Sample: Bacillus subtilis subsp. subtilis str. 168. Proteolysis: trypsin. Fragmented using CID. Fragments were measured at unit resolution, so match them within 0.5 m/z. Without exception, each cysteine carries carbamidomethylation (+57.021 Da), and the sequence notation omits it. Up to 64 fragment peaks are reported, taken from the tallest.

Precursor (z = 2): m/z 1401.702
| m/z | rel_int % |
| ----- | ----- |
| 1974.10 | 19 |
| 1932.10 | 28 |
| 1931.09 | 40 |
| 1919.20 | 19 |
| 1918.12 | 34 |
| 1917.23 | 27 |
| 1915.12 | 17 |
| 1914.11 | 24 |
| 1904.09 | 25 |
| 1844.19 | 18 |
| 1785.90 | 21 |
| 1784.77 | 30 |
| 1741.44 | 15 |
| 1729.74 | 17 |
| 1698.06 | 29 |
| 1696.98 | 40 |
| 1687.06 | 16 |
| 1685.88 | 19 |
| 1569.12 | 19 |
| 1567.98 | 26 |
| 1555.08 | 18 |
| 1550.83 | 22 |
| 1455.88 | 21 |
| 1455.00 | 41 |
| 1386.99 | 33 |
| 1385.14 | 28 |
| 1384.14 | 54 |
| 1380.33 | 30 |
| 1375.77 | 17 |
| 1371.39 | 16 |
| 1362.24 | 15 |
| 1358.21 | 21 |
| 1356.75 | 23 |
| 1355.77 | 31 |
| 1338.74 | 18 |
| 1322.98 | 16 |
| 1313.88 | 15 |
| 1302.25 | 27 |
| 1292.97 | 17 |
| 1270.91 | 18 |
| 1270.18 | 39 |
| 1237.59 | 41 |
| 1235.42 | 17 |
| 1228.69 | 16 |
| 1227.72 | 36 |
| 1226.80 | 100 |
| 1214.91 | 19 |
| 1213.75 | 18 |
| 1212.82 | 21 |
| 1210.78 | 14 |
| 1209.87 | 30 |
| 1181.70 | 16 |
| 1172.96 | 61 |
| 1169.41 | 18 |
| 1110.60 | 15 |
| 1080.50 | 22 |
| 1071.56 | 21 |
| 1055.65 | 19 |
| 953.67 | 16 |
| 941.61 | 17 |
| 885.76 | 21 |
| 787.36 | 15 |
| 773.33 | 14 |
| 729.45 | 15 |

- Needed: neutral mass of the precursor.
  In daltons, 2801.389, from (m/z − 1.00728) × 2.

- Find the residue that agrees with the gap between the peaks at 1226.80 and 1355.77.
  The two peaks differ by 128.97; this matches glutamate (E), residue mass 129.04.

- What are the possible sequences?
  * SLEEGQEVSFEIVEGNRGPQASNVVK (near certain, 99%)

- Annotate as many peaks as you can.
  773.33 [b7], 941.61 [b9-H2O], 1055.65 [y10], 1172.96 [y22^2+ or b22^2+], 1226.80 [y12], 1227.72 [y12 isotope], 1237.59 [y23^2+], 1338.74 [y13-NH3], 1355.77 [y13], 1356.75 [y13 isotope], 1358.21 [y25^2+], 1455.00 [y14], 1455.88 [y14 isotope], 1567.98 [y15], 1569.12 [y15 isotope], 1696.98 [y16], 1698.06 [y16 isotope], 1844.19 [y17], 1904.09 [b17], 1914.11 [y18-NH3], 1915.12 [y18-NH3 isotope], 1931.09 [y18], 1932.10 [y18 isotope]

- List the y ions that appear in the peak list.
  y10, y12, y13, y14, y15, y16, y17, y18, y23 and y25.